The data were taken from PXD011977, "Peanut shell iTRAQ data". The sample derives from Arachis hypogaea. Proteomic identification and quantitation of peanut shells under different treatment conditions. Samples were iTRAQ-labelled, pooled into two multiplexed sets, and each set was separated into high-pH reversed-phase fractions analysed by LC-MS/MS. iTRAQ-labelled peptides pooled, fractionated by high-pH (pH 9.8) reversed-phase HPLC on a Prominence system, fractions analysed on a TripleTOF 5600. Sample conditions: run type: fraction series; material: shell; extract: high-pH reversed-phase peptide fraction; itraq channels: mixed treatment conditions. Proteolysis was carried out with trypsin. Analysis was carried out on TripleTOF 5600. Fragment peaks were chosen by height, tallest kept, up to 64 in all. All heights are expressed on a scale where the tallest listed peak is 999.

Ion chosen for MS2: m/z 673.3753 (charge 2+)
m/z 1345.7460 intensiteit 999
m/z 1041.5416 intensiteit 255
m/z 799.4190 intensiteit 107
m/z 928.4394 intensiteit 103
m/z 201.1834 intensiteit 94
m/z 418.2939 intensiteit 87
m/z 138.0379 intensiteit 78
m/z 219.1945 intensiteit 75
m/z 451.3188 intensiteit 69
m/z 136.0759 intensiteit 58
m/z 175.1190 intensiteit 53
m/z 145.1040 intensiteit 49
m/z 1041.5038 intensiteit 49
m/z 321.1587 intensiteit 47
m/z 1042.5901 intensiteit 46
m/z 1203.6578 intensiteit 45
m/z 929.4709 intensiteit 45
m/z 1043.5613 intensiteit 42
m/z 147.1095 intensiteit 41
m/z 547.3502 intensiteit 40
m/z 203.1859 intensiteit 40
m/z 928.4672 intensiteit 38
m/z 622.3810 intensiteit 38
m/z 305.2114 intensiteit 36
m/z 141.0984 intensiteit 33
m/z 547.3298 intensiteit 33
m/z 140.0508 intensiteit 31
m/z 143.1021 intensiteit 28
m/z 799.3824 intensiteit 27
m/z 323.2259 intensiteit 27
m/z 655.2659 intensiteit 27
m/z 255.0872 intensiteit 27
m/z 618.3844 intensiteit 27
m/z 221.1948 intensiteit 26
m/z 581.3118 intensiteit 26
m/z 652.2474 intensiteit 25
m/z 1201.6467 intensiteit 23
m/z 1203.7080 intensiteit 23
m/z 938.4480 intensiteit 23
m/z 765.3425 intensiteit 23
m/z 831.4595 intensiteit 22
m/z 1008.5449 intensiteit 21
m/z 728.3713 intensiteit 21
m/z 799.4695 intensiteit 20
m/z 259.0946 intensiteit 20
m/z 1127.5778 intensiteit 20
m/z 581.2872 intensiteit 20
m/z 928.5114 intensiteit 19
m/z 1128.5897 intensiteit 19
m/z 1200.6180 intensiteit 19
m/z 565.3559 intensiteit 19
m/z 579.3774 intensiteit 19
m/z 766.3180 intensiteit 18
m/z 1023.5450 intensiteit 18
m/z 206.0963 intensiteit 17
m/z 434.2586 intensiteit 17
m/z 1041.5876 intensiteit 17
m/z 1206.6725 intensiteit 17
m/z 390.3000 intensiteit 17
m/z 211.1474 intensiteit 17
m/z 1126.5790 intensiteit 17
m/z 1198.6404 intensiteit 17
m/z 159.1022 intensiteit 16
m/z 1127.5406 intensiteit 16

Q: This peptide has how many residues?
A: Number of residues: 9.

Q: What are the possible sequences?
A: [+304.2054]-LEAFSGVYR (0.99)

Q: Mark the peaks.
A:
136.0759 Y immonium
175.1190 y1
305.2114 intact tag
321.1587 y2-NH3
390.3000 a1
418.2939 b1
547.3298 b2
581.3118 y5
618.3844 b3
728.3713 y6
799.4190 y7
928.4394 y8
1345.7460 prec